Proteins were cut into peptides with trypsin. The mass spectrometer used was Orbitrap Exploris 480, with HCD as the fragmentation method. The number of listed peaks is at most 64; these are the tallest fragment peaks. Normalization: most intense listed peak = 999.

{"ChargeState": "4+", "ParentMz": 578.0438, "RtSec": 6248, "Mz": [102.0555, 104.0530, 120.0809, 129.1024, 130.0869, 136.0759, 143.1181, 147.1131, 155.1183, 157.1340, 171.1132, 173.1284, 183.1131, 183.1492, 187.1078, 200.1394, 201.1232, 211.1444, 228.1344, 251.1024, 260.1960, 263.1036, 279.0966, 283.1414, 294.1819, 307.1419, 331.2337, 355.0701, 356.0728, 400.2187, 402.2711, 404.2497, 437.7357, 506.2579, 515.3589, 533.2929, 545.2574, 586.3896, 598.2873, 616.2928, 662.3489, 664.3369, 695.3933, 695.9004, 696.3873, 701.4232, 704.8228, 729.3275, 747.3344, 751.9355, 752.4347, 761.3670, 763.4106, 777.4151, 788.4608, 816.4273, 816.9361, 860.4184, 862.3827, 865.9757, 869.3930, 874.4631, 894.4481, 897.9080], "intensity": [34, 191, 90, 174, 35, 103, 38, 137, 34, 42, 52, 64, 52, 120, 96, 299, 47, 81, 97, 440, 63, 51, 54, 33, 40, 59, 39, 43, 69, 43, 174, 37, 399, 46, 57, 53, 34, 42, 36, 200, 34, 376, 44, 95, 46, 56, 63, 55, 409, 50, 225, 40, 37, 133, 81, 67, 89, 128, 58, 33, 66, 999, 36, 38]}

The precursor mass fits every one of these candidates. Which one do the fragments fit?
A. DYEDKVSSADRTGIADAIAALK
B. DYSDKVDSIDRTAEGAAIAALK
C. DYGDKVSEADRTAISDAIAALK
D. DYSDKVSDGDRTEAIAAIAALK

DYGDKVSEADRTAISDAIAALK, candidate C.

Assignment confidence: very high
Ions assigned:
102.06: immonium E
129.10: y1-H2O
130.09: y1-NH3
136.08: immonium Y
147.11: y1
251.10: a2
260.20: y2
279.10: b2
331.23: y3
400.22: internal GDKV
402.27: y4
515.36: y5
586.39: y6
701.42: y7
704.82: b13++
747.33: b7-H2O
761.37: b14++
788.46: y8
816.43: y16++
816.94: y16++ M+1
862.38: b16++
865.98: y17++
897.91: b17++
Likely also present: DKDSVAMLPIMEGSLK/3 at m/z 578.63, with y4 404.25, y5 533.29, b5 545.26, b6 616.29, y6 664.34, y7 777.42, b8 860.42